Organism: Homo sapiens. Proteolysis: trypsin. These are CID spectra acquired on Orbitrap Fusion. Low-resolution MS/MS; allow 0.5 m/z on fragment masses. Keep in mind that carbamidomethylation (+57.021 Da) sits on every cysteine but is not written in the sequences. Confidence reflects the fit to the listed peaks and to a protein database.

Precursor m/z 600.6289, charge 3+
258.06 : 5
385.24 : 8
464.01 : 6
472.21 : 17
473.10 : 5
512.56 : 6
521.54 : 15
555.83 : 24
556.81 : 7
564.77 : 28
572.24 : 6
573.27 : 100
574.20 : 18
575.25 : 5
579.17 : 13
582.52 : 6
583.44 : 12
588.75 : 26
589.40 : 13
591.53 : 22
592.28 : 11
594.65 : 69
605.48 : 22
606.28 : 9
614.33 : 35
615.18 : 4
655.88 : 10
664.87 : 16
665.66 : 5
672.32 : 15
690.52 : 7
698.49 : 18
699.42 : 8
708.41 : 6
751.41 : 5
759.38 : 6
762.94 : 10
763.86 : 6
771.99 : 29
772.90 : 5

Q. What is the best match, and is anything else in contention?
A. AWM[+15.9949]AEK[+8.0142]DANSVTSSLR[+10.0083] - 0.99

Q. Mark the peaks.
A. b2+ 258.06, y3+ 385.24, y4+ 472.21, y4+ iso1 473.10, b10-H2O++ 555.83, b10++ 564.77, y5+ 573.27, y5+ iso1 574.20, y11-H2O++ 589.40, precursor-H2O+++ 594.65, b11-H2O++ 605.48, b11++ 614.33, b12-H2O++ 655.88, b12++ 664.87, y6+ 672.32, y13++ 698.49, b13++ 708.41, y7+ 759.38, y14-H2O++ 762.94, y14++ 771.99